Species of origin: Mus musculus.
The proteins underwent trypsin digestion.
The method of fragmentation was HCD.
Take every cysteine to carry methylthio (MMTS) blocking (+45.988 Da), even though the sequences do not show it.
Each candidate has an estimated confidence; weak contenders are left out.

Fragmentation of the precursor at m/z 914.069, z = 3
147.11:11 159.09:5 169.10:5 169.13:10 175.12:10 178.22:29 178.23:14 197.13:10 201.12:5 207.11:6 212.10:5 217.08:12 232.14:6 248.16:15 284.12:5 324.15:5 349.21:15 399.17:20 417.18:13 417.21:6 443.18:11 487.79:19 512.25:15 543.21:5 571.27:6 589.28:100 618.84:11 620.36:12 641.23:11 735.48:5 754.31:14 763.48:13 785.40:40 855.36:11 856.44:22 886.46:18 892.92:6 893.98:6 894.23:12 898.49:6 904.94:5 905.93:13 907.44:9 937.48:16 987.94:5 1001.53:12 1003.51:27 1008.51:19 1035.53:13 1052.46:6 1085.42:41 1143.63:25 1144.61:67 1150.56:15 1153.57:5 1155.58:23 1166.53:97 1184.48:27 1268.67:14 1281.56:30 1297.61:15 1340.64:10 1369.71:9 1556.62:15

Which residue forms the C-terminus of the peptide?
K, that is, lysine.

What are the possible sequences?
HWDSDLTDDVSESSYFAPVPTEDK (near certain)

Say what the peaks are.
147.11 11 y_1
159.09 5 imm W
169.10 5 ?
169.13 10 ?
175.12 10 ?
178.22 29 ?
178.23 14 ?
197.13 10 ?
201.12 5 ?
207.11 6 ?
212.10 5 ?
217.08 12 ?
232.14 6 ?
248.16 15 ?
284.12 5 ?
324.15 5 b_2
349.21 15 ?
399.17 20 ?
417.18 13 ?
417.21 6 ?
443.18 11 internal-PTED
487.79 19 ?
512.25 15 ?
543.21 5 b_9²⁺
571.27 6 y_5-H2O
589.28 100 y_5
618.84 11 ?
620.36 12 ?
641.23 11 b_5
735.48 5 ?
754.31 14 b_6
763.48 13 ?
785.40 40 y_7
855.36 11 b_7
856.44 22 y_8
886.46 18 ?
892.92 6 ?
893.98 6 ?
894.23 12 ?
898.49 6 ?
904.94 5 ?
905.93 13 ?
907.44 9 ?
937.48 16 ?
987.94 5 ?
1001.53 12 ?
1003.51 27 y_9
1008.51 19 ?
1035.53 13 ?
1052.46 6 ?
1085.42 41 b_9
1143.63 25 ?
1144.61 67 ?
1150.56 15 ?
1153.57 5 ?
1155.58 23 ?
1166.53 97 ?
1184.48 27 b_10
1268.67 14 ?
1281.56 30 ?
1297.61 15 ?
1340.64 10 y_12
1369.71 9 ?
1556.62 15 b_14-H2O

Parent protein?
Anillin (Anln, Q8K298), residues 154 to 177.

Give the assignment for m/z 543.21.
Peak m/z 543.21 -> b_9²⁺: the first 9 residues (HWDSDLTDD), charge 2+.

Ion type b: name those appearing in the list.
b2, b5, b6, b7, b9 and b10.

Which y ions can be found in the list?
y1, y5, y7, y8, y9 and y12.